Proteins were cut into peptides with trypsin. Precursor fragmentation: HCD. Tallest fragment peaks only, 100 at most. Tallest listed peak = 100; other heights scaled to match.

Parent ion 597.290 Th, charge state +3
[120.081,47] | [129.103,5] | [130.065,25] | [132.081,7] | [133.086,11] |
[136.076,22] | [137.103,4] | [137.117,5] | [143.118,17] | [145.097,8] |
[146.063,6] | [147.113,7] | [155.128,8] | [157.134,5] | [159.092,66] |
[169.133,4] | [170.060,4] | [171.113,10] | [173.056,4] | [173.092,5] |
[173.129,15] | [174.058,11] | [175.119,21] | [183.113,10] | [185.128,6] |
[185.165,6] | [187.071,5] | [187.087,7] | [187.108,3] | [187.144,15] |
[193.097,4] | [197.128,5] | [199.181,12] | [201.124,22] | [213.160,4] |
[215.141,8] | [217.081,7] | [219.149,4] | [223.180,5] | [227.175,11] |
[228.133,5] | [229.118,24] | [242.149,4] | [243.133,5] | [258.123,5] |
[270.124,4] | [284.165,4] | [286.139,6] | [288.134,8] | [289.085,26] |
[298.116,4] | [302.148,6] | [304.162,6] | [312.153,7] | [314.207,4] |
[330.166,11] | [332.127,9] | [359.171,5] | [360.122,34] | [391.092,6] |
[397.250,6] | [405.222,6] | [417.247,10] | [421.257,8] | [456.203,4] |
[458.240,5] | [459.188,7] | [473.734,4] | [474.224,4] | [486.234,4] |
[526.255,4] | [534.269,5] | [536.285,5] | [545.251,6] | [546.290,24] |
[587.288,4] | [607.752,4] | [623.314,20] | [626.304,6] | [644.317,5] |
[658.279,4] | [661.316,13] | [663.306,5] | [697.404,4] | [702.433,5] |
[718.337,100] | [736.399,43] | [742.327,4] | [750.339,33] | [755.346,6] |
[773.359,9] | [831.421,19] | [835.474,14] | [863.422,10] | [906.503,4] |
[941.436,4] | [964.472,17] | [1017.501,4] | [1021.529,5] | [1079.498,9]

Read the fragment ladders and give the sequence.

With a charge of 3+, the precursor at m/z 597.290 amounts to 1788.848 Da as a neutral molecule.

y ladder (C-terminus first), start = water + proton (19.018):
y1 175.119: +156.101 = R
y2 304.162: +129.043 = E
y3 417.247: +113.085 = L/I
y4 546.290: +129.043 = E
y5 661.316: +115.026 = D
y6 718.337: +57.021 = G
y7 831.421: +113.084 = L/I
y8 1017.501: +186.080 = W
How far from the last y ion to MH+? 772.35 = a gap of unknown composition

The b-ion series, read from the N-terminus, with a start of 1.007 (one proton):
b2 288.134: +287.127 = possibly M + R, or T + W (order not shown)
b4 545.251: +257.117 = possibly A + W, or E + Q (order not shown)
b5 644.317: +99.066 = V
b6 773.359: +129.042 = E

What the steps support is {287.127}{257.117}VEWLGDELER; they leave the rest open. Any L could be I.

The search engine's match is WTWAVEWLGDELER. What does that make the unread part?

- WT: calculated 287.127, observed 287.127
- WA: calculated 257.116, observed 257.117
Calculated mass 1788.847 Da; observed 1788.848 Da.

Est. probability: 0.99
Ions assigned: y1 175.119, y2 304.162, y3 417.247, y4 546.290, y5 661.316, y6 718.337, y7 831.421, y8 1017.501, y10++ 623.314, b2 288.134, b4 545.251, b5 644.317, b6 773.359, b2-H2O 270.124, b3-H2O 456.203, b5-H2O 626.304, b6-H2O 755.346, b7-H2O 941.436, int. LGD 286.139, int. TWA 359.171, int. TWAV 458.240, int. WAVE 486.234, Imm-W 159.092